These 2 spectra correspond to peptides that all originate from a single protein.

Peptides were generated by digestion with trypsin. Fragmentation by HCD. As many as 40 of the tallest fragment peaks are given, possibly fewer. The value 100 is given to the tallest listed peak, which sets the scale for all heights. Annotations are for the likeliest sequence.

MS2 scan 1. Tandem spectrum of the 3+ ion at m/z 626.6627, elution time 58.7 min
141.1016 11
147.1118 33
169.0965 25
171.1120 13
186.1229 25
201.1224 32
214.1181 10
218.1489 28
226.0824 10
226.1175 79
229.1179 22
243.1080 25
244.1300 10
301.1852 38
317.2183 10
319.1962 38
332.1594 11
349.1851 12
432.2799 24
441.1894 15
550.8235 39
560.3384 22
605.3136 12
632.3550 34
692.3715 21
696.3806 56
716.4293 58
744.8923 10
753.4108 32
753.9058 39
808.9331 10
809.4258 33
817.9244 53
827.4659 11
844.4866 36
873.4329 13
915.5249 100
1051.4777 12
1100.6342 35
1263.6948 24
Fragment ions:
147.1118: y1 +K
218.1489: y2 +A
319.1962: y3 +T
432.2799: y4 +L
560.3384: y5 +Q
716.4293: y7 +GV
844.4866: y8 +Q
915.5249: y9 +A
1100.6342: y10 +K[+57.0215]
550.8235: y10++
1263.6948: y11 +Y
632.3550: y11++
696.3806: y13++ +GA
753.4108: y14++ +N
817.9244: y15++ +E
244.1300: b3 +GSV
201.1224: y2-NH3
301.1852: y3-H2O
827.4659: y8-NH3
744.8923: y14-NH3++
226.1175: b3-H2O
229.1179: VE internal
243.1080: NGA internal
349.1851: YK[+57.0215] internal
753.9058: y14++ 13C
Proposed peptides:
1. GSVENGAYK[+57.0215]AQGVQLTAK, probability 0.90

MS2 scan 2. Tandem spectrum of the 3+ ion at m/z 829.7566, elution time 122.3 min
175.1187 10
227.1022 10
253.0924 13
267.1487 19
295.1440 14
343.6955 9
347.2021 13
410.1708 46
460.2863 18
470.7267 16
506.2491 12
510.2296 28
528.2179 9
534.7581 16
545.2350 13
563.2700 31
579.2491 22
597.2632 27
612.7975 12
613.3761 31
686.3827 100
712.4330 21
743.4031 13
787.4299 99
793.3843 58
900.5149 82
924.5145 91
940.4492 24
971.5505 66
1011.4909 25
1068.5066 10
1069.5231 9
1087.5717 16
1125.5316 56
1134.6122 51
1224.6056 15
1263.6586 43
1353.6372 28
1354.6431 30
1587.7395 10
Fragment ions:
175.1187: y1 +R
347.2021: y3 +AT
460.2863: y4 +I
686.3827: y6 +PE
343.6955: y6++
787.4299: y7 +T
900.5149: y8 +I
971.5505: y9 +A
1134.6122: y10 +Y
1263.6586: y11 +E
253.0924: b2 +HD
510.2296: b5 +TGV
597.2632: b6 +S
793.3843: b8 +PV
940.4492: b9 +F
470.7267: b9++
1011.4909: b10 +A
506.2491: b10++
1068.5066: b11 +G
534.7581: b11++
1125.5316: b12 +G
563.2700: b12++
1224.6056: b13 +V
612.7975: b13++
1353.6372: b14 +E
1587.7395: b16 +YA
579.2491: b6-H2O
227.1022: PE internal
1354.6431: b14 13C
Proposed peptides:
1. HDTGVSPVFAGGVEYAITPEIATR, probability 0.99

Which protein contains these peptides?
Outer membrane protein A (ompA, P0A911, Escherichia coli).

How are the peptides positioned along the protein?
GSVENGAYKAQGVQLTAK (86-103), HDTGVSPVFAGGVEYAITPEIATR (136-159).

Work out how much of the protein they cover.
42 of 346 amino acid residues (12%).